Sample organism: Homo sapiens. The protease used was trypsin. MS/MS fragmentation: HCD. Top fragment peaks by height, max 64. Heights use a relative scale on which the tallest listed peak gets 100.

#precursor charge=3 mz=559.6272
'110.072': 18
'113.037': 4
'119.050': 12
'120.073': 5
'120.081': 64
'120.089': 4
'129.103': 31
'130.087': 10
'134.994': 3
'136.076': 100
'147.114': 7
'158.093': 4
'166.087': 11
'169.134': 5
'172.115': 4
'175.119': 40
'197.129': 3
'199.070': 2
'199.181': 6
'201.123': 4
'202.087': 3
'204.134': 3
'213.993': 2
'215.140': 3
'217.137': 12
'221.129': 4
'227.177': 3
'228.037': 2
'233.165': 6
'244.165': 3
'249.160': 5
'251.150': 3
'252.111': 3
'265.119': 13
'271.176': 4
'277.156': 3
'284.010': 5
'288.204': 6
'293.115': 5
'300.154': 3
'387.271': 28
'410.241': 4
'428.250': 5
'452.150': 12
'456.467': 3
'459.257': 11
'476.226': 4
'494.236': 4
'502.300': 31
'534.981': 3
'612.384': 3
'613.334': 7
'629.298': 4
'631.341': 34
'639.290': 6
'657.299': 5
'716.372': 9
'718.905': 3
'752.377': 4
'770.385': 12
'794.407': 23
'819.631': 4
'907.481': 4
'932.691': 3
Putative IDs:
1. [Acetyl]-SLHNYLLYEDVLR - firm
Modifications: acetylation on the N-terminus; Monoisotopic mass: 1675.8570 Da; Error: +1.7 ppm; Cleavages seen: 9 of 12; Source protein: Ankyrin repeat and SOCS box protein 3 (ASB3, Q9Y575); Residues: 493-505; Observed mass: 1675.860 Da
Fragment annotation:
ion	m/z
Imm-H	110.072
Imm-Y	136.076
y1-17	158.093
y1	175.119
internal LL-28	199.181
a2	215.140
internal LL	227.177
internal YL-28	249.160
internal LH	251.150
internal HN	252.111
internal YE-28	265.119
y2-17	271.176
internal YL	277.156
y2	288.204
internal YE	293.115
y3	387.271
b4-18	476.226
b4	494.236
y4	502.300
y5-18	613.334
y5	631.341
b5-18	639.290
b5	657.299
b6-18	752.377
b6	770.385
y6	794.407
y7	907.481